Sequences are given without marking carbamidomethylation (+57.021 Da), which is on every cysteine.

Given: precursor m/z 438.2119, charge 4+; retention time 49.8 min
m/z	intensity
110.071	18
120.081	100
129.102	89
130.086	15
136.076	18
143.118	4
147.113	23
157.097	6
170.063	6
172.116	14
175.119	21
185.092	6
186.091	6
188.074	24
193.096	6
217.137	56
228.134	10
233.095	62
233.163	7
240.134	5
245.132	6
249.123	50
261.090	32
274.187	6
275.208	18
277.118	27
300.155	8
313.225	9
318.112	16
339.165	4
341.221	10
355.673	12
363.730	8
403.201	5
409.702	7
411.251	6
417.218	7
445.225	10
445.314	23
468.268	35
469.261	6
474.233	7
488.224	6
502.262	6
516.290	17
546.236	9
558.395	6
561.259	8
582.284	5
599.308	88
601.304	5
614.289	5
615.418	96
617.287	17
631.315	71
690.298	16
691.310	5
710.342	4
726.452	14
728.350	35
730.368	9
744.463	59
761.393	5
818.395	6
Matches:
- MKTEEELAKEEQER - 90%
Mods: none
Elemental formula: C71H120N20O29S
Precursor error: -3.8 ppm
Protein's organism: Mus musculus
Precursor neutral mass: 1748.818 Da
Residues the ladder does not order: M1-L7, E11-E13
Matched peaks: 175.12 y1; 409.70 y6++; 445.23 y7++; 561.26 y4; 690.30 y5; 818.40 y6
Probable second peptide in the scan: MEGIGLKK/2 at m/z 438.25, with 147.11 y1; 261.09 b2; 275.21 y2; 318.11 b3; 445.31 y4; 558.40 y5; 615.42 y6; 744.46 y7

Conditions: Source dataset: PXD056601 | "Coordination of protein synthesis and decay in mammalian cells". The sample material stems from Mus musculus. The sample was digested using trypsin. Fragmentation: HCD; instrument: Orbitrap Exploris 480.